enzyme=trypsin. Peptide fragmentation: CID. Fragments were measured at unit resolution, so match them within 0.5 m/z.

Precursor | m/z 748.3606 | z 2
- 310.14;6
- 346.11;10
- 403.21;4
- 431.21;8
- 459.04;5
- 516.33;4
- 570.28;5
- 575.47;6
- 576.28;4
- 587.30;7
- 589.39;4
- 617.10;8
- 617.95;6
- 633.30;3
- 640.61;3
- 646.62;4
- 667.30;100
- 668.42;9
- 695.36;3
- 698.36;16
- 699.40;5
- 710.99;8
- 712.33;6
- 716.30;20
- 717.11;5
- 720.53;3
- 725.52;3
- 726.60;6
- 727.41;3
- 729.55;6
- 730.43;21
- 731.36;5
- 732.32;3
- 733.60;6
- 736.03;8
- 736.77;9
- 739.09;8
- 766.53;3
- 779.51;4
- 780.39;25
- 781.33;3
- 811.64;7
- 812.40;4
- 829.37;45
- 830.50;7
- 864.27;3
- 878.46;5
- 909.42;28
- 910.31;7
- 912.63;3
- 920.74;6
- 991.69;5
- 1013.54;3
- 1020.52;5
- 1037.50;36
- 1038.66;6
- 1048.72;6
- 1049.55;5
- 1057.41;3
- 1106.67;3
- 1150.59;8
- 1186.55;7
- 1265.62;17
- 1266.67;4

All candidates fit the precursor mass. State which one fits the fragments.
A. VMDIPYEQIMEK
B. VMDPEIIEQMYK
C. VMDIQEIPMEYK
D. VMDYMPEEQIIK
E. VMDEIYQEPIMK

Pick C, VMDIQEIPMEYK.

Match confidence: firm, 99%
Ions assigned:
310.14  y2 +YK
667.30  y5 +PME
780.39  y6 +I
909.42  y7 +E
1037.50  y8 +Q
1150.59  y9 +I
1265.62  y10 +D
633.30  y10^2
346.11  b3 +VMD
587.30  b5 +IQ
716.30  b6 +E
829.37  b7 +I
1057.41  b9 +PM
1186.55  b10 +E
1020.52  y8-NH3
698.36  b6-H2O
431.21  a4
668.42  y5 iso1
699.40  b6-H2O iso1
717.11  b6 iso1
781.33  y6 iso1
830.50  b7 iso1
910.31  y7 iso1
1038.66  y8 iso1
1266.67  y10 iso1